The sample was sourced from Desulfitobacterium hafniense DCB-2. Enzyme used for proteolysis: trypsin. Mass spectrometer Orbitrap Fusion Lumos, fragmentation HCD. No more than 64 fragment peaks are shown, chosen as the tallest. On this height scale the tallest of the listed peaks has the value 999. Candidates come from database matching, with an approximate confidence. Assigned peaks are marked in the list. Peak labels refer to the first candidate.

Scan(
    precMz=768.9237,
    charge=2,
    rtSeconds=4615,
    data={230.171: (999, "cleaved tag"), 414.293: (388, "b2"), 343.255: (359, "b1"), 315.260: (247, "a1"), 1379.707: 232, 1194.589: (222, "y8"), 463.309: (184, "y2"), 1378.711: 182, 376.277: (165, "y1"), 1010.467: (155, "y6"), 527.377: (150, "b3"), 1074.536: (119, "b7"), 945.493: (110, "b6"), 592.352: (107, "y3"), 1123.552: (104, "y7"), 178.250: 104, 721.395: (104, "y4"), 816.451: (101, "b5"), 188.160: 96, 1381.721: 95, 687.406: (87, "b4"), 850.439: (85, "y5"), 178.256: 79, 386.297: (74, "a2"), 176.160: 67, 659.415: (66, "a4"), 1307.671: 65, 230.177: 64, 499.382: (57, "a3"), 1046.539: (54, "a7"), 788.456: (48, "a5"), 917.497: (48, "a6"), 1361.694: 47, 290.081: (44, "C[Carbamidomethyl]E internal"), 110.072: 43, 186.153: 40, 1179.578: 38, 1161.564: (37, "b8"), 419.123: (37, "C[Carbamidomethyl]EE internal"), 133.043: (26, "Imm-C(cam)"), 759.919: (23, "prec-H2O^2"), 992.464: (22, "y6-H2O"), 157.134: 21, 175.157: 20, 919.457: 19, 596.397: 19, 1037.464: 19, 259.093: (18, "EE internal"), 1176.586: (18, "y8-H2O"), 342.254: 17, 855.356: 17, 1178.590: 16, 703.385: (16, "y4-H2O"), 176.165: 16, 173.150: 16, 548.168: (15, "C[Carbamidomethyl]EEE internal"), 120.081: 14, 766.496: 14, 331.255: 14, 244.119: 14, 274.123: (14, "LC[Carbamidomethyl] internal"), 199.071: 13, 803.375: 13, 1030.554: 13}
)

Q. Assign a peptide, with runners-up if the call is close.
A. [TMT6plex]-LALC[Carbamidomethyl]EEESK[TMT6plex] - very strong, 99%

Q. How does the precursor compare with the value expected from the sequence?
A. Computed m/z 768.9208, giving +3.7 ppm error.

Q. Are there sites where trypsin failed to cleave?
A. None.

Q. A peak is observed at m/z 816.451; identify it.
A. The peak at m/z 816.451 comes from b5, that is, the first 5 residues (LALCE), charge 1+.